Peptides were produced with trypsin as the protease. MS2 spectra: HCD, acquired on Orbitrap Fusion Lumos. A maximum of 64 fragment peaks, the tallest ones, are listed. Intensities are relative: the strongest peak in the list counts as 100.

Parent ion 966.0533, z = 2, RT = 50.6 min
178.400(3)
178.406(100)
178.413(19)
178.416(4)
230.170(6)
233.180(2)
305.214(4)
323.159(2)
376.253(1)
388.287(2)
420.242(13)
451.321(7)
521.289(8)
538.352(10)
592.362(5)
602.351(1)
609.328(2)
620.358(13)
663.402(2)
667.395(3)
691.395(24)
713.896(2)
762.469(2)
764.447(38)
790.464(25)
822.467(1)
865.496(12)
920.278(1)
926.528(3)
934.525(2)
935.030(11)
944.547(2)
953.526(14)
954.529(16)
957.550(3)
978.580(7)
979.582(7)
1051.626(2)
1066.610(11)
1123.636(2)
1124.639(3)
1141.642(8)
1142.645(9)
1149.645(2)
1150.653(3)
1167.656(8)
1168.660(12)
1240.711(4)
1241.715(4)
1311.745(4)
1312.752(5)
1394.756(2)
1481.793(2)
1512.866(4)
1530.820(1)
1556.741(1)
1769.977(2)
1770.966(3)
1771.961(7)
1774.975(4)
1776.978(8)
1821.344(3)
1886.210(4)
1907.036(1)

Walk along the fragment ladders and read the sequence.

Neutral mass 1930.092 Da (precursor m/z 966.0533, 2+).

y series from the C-terminal end, starting value H2O + H+ (19.018):
y1 451.321: +432.303 = K(+304.21)
y2 538.352: +87.031 = S
y3 667.395: +129.043 = E
y4 764.447: +97.052 = P
y5 865.496: +101.049 = T
y6 978.580: +113.084 = L/I
y7 1141.642: +163.062 = Y
y8 1240.711: +99.069 = V
y9 1311.745: +71.034 = A
Step from the final y ion to the whole peptide (MH+): 619.35 = residues left unassigned

From a start of one proton (1.007), the b ions read from the N-terminal end:
b1 420.242: +419.235 = D with the terminal +304.21
b2 521.289: +101.047 = T
b3 620.358: +99.069 = V
b4 691.395: +71.037 = A
b5 790.464: +99.069 = V
b6 953.526: +163.062 = Y
b7 1066.610: +113.084 = L/I
b8 1167.656: +101.046 = T

The match is [+304.2071]-DTVAVYLTPESK[+304.2071] (calculated mass 1930.091 Da). These steps cannot tell L from I.

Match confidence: very strong, 99%
Marked peaks: y(4) at 764.45, b(5) at 790.46, b(4) at 691.40, b(6) isotope at 954.53, b(6) at 953.53, b(3) at 620.36, b(1) at 420.24, y(5) at 865.50, b(8) isotope at 1168.66, b(7) at 1066.61, y(2) at 538.35, y(7) isotope at 1142.65, y(7) at 1141.64, b(8) at 1167.66, b(2) at 521.29, y(6) isotope at 979.58, y(6) at 978.58, y(1) at 451.32, a(3) at 592.36, y(9) isotope at 1312.75, y(8) isotope at 1241.72, intact tag at 305.21, y(9) at 1311.75, y(8) at 1240.71, y(3) at 667.40, y(7)-H2O at 1123.64, b(8)-H2O at 1149.65, a(4) at 663.40, a(5) at 762.47, b(3)-H2O at 602.35